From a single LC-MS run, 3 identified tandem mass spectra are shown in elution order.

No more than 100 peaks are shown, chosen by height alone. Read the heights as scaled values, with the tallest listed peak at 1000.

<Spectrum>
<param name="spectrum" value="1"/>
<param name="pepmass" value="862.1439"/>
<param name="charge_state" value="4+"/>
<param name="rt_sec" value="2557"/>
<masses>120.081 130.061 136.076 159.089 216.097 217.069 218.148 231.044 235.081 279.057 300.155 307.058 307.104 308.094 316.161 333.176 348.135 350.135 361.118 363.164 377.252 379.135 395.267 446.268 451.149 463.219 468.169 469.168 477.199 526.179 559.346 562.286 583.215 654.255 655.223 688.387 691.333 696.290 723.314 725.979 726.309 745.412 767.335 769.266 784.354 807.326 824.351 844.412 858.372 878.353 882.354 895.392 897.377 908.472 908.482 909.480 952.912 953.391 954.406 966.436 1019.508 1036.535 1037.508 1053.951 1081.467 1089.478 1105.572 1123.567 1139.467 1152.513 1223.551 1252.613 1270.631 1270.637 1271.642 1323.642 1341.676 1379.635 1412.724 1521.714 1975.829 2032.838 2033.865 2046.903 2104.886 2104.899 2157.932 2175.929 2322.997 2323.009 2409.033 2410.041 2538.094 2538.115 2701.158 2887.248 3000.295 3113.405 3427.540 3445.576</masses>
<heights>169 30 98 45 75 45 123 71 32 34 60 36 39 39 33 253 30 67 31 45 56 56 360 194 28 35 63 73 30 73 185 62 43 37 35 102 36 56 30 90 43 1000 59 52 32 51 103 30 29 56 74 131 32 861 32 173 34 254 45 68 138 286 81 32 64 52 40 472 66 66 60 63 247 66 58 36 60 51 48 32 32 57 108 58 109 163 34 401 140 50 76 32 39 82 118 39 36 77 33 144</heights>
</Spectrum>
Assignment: C(gsh)FVGGLAWATDDHNLQAAFSQYGEILDAK
Probability correct: 85%
Other candidates: nothing close
Formula: C151H221N39O50S2
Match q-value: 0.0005
Precursor neutral mass: 3444.546 Da
Residues the ladder does not order: C1-V3, A9-Q16, A28-K29
Fragment assignments: y2 218.148; y3 333.176; y4 446.268; y5 559.346; y6 688.387; y7 745.412; y8 908.472; y9 1036.535; y10 1123.567; y10 2+ 562.286; y11 1270.631; y12 1341.676; y13 1412.724; b3 655.223; b5 769.266; b6 882.354; b7 953.391; b8 1139.467; b16 2033.865; b17 2104.886; b18 2175.929; b19 2322.997; b21 2538.094; b22 2701.158; b24 2887.248; b25 3000.295; b26 3113.405; y9-NH3 1019.508; y10-H2O 1105.572; y11-H2O 1252.613; y12-H2O 1323.642; b18-H2O 2157.932; precursor 3445.576; int SQ 216.097; int GEI 300.155; int YGE 350.135; int FSQ 363.164; int YGEI 463.219; int TDDH 469.168; Imm-F 120.081; Imm-Y 136.076; Imm-W 159.089; y8 13C 909.480; y11 13C 1271.642

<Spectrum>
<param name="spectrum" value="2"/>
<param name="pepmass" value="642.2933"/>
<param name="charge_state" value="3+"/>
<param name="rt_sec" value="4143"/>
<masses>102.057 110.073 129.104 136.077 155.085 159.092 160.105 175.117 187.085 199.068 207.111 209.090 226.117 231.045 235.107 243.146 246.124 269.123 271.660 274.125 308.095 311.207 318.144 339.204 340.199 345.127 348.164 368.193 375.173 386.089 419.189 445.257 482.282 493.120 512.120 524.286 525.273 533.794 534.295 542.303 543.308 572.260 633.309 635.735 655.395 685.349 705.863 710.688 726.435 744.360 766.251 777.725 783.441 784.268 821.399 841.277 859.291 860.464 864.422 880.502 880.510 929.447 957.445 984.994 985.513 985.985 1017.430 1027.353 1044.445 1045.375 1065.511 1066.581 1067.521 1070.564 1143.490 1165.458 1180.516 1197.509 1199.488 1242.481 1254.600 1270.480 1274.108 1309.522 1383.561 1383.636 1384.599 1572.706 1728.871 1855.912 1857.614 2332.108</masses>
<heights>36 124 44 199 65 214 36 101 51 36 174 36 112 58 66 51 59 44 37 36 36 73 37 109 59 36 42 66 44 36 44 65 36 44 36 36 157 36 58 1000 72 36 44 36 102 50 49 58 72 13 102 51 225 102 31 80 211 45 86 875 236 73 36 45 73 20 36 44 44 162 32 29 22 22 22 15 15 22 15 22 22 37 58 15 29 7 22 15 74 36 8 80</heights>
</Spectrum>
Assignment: C(gsh)SYTVWPGALPGGGVR
Probability correct: 85%
Other candidates: nothing close
Formula: C83H125N23O26S2
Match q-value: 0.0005
Precursor neutral mass: 1923.858 Da
Residues the ladder does not order: C1-V5, G12-V15
Fragment assignments: y1 175.117; y5 445.257; y6 542.303; y6 2+ 271.660; y7 655.395; y8 726.435; y9 783.441; y10 880.502; y11 1066.581; y11 2+ 533.794; b5 859.291; b6 1045.375; b9 1270.480; b10 1383.561; y6-NH3 525.273; b5-H2O 841.277; b6-H2O 1027.353; int PGA 226.117; int PGGG 269.123; int PGAL 339.204; int PGGGV 368.193; Imm-Y 136.077; Imm-W 159.092; y6 13C 543.308

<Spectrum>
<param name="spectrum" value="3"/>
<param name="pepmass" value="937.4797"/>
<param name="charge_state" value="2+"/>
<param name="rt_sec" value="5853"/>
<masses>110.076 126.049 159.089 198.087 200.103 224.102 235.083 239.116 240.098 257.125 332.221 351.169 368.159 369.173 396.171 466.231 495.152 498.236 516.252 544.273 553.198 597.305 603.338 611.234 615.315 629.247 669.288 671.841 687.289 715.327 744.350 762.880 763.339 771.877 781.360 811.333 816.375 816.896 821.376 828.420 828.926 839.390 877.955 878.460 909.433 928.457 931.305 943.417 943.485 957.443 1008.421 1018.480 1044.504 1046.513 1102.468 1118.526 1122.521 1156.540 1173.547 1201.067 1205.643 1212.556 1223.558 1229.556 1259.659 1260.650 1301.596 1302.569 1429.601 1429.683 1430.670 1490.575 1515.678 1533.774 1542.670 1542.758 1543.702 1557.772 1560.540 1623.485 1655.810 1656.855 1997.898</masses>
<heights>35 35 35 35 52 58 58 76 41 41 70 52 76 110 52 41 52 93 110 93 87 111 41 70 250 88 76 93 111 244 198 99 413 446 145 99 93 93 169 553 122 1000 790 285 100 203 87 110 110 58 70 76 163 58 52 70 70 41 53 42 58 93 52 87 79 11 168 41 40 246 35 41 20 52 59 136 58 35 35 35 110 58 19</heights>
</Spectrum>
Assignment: EAPAFVEQATEQQILVT
Probability correct: 99%
Other candidates: nothing close
Formula: C83H132N20O29
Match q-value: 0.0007
Precursor neutral mass: 1872.945 Da
Residues the ladder does not order: E1-A4, Q8-T10, V16-T17
Fragment assignments: y3 332.221; y11 1259.659; b4 369.173; b5 516.252; b6 615.315; b7 744.350; b10 1044.504; b11 1173.547; b12 1301.596; b13 1429.683; b14 1542.758; b15 1655.810; y15-NH3 1656.855; b4-H2O 351.169; b5-H2O 498.236; b6-H2O 597.305; b11-NH3 1156.540; precursor-H2O 2+ 928.457

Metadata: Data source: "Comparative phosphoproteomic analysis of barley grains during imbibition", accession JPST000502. Protease used: trypsin. Note that the instrument was TripleTOF 5600.